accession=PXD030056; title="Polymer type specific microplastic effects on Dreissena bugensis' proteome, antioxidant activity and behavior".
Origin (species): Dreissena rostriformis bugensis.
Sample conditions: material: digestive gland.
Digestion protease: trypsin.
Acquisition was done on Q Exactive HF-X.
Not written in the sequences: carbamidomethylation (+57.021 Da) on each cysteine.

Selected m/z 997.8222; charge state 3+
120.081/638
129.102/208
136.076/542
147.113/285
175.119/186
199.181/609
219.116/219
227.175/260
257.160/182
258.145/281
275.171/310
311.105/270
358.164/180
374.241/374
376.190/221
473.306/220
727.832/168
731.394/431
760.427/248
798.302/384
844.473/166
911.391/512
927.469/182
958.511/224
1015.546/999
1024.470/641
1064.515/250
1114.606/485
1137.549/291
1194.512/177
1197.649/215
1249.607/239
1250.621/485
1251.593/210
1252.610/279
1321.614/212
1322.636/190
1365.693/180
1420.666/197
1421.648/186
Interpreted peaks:
| m/z | ion |
|---|---|
| 120.08 | immonium F |
| 129.10 | y1-H2O |
| 136.08 | immonium Y |
| 147.11 | y1 |
| 199.18 | a2 |
| 227.18 | b2 |
| 257.16 | y2-H2O |
| 258.15 | y2-NH3 |
| 275.17 | y2 |
| 311.11 | int. YM[Oxidation] |
| 374.24 | y3 |
| 473.31 | y4 |
| 731.39 | y6 |
| 844.47 | y7 |
| 911.39 | b8 |
| 927.47 | y16-NH3^2 |
| 958.51 | y8 |
| 1015.55 | y9 |
| 1024.47 | b9 |
| 1114.61 | y10 |
| 1197.65 | y11-CH4SO |
| 1420.67 | b13 |
ID: ILDGEMDHIPEVAFYM[Oxidation]VGNIEEVVQK
Confidence: high, 99%
Alternative assignments: -
Monoisotopic mass: 2990.4405 Da
Error: +1.4 ppm
Share of listed intensity explained: 66%
Protein: ATP synthase subunit beta (DPMN_063231, A0A9D4HJY7)
Order taken from the database: D3-H8, P10-A13, F14-M16